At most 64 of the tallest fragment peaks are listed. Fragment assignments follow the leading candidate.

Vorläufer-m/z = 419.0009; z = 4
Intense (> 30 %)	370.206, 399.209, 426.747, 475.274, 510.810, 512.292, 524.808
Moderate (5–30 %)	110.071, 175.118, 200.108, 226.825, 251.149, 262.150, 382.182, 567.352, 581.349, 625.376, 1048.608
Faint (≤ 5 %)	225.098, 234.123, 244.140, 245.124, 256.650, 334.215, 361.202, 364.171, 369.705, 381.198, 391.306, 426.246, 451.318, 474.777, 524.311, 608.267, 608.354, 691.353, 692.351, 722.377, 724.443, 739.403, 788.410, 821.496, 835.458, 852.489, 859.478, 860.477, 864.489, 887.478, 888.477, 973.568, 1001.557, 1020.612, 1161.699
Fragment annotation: y1 +R = 175.12, y2 +S = 262.15, y3 +H = 399.21, y3++ = 200.11, y4 +L = 512.29, y4++ = 256.65, y5 +I = 625.38, y6 +V = 724.44, y7 +P = 821.50, b3 +[TMTpro]-RYD = 739.40, b3++ = 370.21, b4 +L = 852.49, b4++ = 426.75, b5++ +P = 475.27, b6 +V = 1048.61, b6++ = 524.81, b7 +I = 1161.70, b7++ = 581.35, y2-H2O = 244.14, y2-NH3 = 245.12, y3-H2O = 381.20, y3-NH3 = 382.18, y5-NH3 = 608.35, b3-NH3 = 722.38, b3-H2O++ = 361.20, b4-NH3 = 835.46, a6 = 1020.61, internal HS = 225.10, internal LH = 251.15, H immonium = 110.07
Ranking:
1. [TMTpro]-RYDLPVILHSR (near certain)
Theoretical neutral mass: 1671.9745 Da | Error: -0.0 ppm | Share of listed intensity explained: 83% | Bond coverage: 8 of 10

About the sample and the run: Protease for the digest: trypsin. Data were collected on Orbitrap Fusion Lumos.